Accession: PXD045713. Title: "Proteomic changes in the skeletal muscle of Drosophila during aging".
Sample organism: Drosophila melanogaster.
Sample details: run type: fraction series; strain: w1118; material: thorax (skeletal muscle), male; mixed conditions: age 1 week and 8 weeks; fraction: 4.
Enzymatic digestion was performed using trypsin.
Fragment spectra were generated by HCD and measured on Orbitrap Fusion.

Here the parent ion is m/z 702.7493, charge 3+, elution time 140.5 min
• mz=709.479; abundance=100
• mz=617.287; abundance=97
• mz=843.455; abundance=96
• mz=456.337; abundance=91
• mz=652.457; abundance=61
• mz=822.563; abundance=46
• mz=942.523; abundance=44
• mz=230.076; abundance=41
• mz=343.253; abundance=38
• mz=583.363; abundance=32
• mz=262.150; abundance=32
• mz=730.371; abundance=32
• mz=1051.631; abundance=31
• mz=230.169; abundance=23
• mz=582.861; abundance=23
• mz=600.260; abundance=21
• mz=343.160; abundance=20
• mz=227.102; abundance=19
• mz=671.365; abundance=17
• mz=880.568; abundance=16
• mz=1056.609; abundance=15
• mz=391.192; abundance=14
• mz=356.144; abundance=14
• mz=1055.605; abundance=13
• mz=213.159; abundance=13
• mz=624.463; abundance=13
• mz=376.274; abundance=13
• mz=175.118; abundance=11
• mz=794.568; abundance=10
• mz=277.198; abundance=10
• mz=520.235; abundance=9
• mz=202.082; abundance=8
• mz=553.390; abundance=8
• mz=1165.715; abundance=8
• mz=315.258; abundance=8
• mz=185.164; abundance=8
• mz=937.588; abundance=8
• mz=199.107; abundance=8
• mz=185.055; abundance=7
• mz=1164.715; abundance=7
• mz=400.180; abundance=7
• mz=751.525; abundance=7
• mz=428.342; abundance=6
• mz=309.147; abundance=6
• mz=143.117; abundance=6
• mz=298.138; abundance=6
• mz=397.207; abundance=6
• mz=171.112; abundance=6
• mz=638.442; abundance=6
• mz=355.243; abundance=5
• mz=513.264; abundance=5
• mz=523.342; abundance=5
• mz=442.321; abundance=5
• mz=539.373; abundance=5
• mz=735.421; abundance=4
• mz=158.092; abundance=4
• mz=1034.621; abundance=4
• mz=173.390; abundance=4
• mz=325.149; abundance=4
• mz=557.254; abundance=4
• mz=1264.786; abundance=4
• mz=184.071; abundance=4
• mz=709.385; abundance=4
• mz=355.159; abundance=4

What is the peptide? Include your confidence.
(tmt)-LLPVGLDNLVLIPEESR
Certainty: high
Alternative assignments: none

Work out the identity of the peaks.
- internal GL-CO, 143.12
- y(1)-NH3, 158.09
- internal GL, 171.11
- y(1), 175.12
- internal LV-CO, 185.16
- internal PE-CO, 199.11
- internal DN-CO, 202.08
- internal LV, 213.16
- internal PE, 227.10
- internal DN, 230.08
- tag ion, 230.17
- y(2), 262.15
- y(5)^2, 309.15
- a(1), 315.26
- internal LDN, 343.16
- b(1), 343.25
- internal PEE, 356.14
- y(3), 391.19
- internal GLDN, 400.18
- a(2), 428.34
- b(2), 456.34
- y(4), 520.24
- b(3), 553.39
- y(5)-NH3, 600.26
- y(5), 617.29
- a(4), 624.46
- b(4), 652.46
- b(5), 709.48
- y(6), 730.37
- a(6), 794.57
- b(6), 822.56
- y(7), 843.46
- b(7), 937.59
- y(8), 942.52
- b(8), 1051.63
- y(9), 1055.61
- y(9) iso1, 1056.61
- b(9), 1164.72
- b(9) iso1, 1165.72

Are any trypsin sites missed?
Zero.